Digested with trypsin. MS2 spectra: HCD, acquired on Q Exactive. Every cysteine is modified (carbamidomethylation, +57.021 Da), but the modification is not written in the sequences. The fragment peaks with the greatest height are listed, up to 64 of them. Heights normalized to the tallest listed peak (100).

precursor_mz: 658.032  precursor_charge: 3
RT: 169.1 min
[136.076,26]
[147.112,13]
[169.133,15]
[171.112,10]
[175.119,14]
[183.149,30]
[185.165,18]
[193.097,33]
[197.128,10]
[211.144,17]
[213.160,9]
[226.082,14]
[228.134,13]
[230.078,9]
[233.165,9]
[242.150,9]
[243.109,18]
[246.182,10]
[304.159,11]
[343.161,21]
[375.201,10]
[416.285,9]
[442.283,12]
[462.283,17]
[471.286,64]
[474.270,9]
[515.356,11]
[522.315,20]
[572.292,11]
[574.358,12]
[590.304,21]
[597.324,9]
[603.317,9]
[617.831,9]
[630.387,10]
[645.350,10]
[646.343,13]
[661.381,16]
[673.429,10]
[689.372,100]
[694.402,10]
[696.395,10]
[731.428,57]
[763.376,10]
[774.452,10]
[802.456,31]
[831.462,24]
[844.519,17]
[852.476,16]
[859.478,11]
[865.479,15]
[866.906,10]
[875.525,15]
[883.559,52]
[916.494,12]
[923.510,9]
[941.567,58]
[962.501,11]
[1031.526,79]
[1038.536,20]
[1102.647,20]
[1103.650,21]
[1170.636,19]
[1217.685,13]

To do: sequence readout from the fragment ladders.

Precursor neutral mass is 1971.074 Da (m/z 658.032, charge state 3+).

In the y series, reading runs from the C-terminus and begins at water plus a proton (19.018):
y1 147.112: +128.094 = K
y2 246.182: +99.070 = V
y4 416.285: +170.103 = a gap that fits A + V, or G + L/I (order open)
y5 515.356: +99.071 = V
y6 630.387: +115.031 = D
y7 731.428: +101.041 = T
y8 844.519: +113.091 = L/I
y9 941.567: +97.048 = P
y 1170.636: +229.069 = a gap that fits D + N (order open)
Delta (MH+ - last y): 801.45 = an unread stretch

Stepping through the b ions from the N-terminus, beginning from a proton (1.007):
b 590.304: +589.297 = an unread stretch
b 689.372: +99.068 = V
b 802.456: +113.084 = L/I
b 859.478: +57.022 = G
b 916.494: +57.016 = G
b 1031.526: +115.032 = D

Together the steps give {589.297}VLGGDPLTDV{170.103}VK, with each open stretch written as its mass. Mass does not tell L from I, so L stands for either.

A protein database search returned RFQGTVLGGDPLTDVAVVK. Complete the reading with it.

589.297 = RFQGT (calculated 589.297)
170.103 = AV (calculated 170.106)
Calculated mass 1971.079 Da; observed 1971.074 Da.

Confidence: secure, 99%
Assigned peaks:
y(1) 147.112
internal-LG 171.112
internal-PL-CO 183.149
internal-VL-CO 185.165
internal-PL 211.144
internal-VL 213.160
internal-LGG 228.134
internal-GGD 230.078
y(2) 246.182
internal-LGGD 343.161
y(4) 416.285
y(9)-H2O++ 462.283
y(9)++ 471.286
y(5) 515.356
b(5)-H2O 572.292
b(5) 590.304
internal-PLTDVA 597.324
y(6) 630.387
a(6) 661.381
b(6) 689.372
y(7) 731.428
b(7) 802.456
y(8) 844.519
b(8) 859.478
b(9) 916.494
y(9) 941.567
b(10) 1031.526
y(12) 1170.636